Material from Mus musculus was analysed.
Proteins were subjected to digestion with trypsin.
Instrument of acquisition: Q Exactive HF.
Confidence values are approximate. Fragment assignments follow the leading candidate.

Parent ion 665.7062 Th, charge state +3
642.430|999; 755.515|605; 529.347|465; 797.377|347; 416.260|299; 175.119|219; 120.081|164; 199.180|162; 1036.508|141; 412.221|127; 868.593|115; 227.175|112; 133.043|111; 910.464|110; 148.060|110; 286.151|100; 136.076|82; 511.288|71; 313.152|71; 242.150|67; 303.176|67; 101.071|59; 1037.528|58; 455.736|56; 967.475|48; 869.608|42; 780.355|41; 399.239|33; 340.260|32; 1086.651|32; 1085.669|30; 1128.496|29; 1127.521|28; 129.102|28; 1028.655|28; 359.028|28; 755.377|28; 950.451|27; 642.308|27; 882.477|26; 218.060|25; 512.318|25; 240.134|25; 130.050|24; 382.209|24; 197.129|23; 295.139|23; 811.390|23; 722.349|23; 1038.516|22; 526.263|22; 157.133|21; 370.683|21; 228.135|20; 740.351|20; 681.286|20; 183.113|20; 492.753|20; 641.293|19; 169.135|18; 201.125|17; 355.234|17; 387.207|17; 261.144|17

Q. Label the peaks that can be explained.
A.
- 101.07: imm(Q)
- 133.04: imm(C(cam))
- 169.14: a2
- 175.12: y1
- 197.13: b2
- 199.18: LI-CO internal
- 218.06: GC[Carbamidomethyl] internal
- 227.18: LI internal
- 228.14: QV internal
- 242.15: LQ internal
- 286.15: y2-NH3
- 295.14: PSQ-H2O internal
- 303.18: y2
- 313.15: PSQ internal
- 340.26: LII internal
- 355.23: LLQ internal
- 387.21: C[Carbamidomethyl]LI internal
- 399.24: y3-NH3
- 412.22: b4
- 416.26: y3
- 511.29: b5
- 512.32: y4-NH3
- 526.26: PSQVN internal
- 529.35: y4
- 641.29: PSQVND internal
- 642.43: y5
- 722.35: b7-H2O
- 740.35: b7
- 755.52: y6
- 780.36: b8-NH3
- 797.38: b8
- 868.59: y7
- 910.46: b9
- 950.45: b10-NH3
- 967.48: b10
- 1085.67: y9
- 1127.52: b11

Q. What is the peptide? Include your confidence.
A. VPSQVNDGLGC[Carbamidomethyl]LIILLQR
Certainty: firm, 99%

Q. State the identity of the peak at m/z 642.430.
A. Ion y5 is the peak at m/z 642.430: the last 5 residues (ILLQR), charge 1+.

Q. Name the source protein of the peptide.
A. HEAT repeat-containing protein 1 (Heatr1, G3X9B1), residues 293 to 310.